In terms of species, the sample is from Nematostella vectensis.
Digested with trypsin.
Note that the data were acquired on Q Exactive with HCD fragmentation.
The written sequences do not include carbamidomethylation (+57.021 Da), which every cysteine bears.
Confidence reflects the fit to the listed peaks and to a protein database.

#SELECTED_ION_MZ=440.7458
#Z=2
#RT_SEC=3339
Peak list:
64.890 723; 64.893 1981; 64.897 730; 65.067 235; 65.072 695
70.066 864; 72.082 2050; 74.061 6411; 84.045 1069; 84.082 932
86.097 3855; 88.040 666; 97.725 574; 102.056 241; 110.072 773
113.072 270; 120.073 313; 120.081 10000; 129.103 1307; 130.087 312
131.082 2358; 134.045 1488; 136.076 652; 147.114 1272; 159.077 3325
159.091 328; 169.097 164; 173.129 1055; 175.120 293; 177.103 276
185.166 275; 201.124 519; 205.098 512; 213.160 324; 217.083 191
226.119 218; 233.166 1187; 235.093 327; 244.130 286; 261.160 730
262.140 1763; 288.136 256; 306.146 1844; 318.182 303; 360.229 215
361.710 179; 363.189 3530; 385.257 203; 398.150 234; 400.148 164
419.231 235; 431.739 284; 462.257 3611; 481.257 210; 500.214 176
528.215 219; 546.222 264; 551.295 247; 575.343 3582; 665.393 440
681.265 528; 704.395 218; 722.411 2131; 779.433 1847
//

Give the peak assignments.
120.08 (imm F) | 74.06 (a1) | 86.10 (imm L/I) | 462.26 (y4) | 575.34 (y5) | 363.19 (y3) | 159.08 (b2) | 131.08 (a2) | 722.41 (y6) | 72.08 (imm V) | 779.43 (y7) | 306.15 (b3) | 262.14 (y2) | 129.10 (y1-H2O) | 147.11 (y1) | 233.17 (internal FL-CO) | 173.13 (internal VT-CO) | 84.08 (imm K-NH3) | 261.16 (internal FL) | 88.04 (imm D) | 201.12 (internal VT) | 205.10 (internal GF) | 213.16 (internal LV) | 130.09 (y1-NH3) | 318.18 (internal GFL) | 244.13 (y2-H2O) | 431.74 (p-H2O²⁺) | 177.10 (internal GF-CO) | 185.17 (internal LV-CO) | 288.14 (b3-H2O) | 419.23 (b4) | 704.40 (y6-H2O) | 360.23 (internal FLV) | 217.08 (internal TD) | 361.71 (y6²⁺)

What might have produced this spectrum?
  TGFLVTDK: 0.99